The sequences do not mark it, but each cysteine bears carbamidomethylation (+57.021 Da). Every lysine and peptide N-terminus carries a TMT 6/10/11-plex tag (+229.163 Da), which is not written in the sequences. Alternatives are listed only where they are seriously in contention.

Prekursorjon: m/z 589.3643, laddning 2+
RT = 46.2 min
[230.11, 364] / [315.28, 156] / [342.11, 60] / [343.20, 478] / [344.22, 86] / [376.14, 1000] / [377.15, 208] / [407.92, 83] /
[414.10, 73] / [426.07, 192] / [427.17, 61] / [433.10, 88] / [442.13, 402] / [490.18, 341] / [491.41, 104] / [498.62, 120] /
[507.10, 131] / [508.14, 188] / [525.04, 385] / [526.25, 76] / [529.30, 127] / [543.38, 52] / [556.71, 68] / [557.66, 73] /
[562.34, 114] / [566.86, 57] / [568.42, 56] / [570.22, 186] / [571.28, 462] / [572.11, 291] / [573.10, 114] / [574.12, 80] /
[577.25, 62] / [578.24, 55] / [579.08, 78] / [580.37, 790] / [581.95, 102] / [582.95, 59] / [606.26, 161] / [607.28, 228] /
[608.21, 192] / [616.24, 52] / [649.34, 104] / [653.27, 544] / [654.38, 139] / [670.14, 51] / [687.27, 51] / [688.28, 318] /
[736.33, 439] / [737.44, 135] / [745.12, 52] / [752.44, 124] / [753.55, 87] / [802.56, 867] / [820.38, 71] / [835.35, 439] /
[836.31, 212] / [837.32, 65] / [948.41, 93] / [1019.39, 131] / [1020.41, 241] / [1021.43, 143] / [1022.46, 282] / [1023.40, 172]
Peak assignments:
m/z 376.14: y_1
m/z 562.34: y_3
m/z 649.34: y_4
m/z 736.33: y_5
m/z 835.35: y_6
m/z 343.20: b_1
m/z 442.13: b_2
m/z 529.30: b_3
m/z 616.24: b_4
m/z 687.27: b_5
m/z 315.28: a_1
m/z 414.10: a_2
m/z 580.37: precursor-H2O(2+)
m/z 377.15: y_1 iso1
m/z 737.44: y_5 iso1
m/z 836.31: y_6 iso1
Sequence: LVSSADK
Conf.: very strong
Mods: only the fixed ones
Molecular formula: C46[13C]8H94N10[15N]2O16
Monoisotopic mass: 1176.7120 Da
Matched intensity: 37%
Cleavages seen: 6 of 6
Taxon: Mus musculus

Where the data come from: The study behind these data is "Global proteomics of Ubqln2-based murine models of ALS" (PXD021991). Organisms in this study: Homo sapiens and Mus musculus. Recorded for this sample: material: hippocampus; tmt channels: Ubqln2 knockout and wild type littermates mixed; method: TMT10-plex SPS-MS3, Orbitrap Fusion; fraction: 10. The proteins had been digested by trypsin. These are CID spectra. MS2 resolution: low (0.5 m/z tolerance).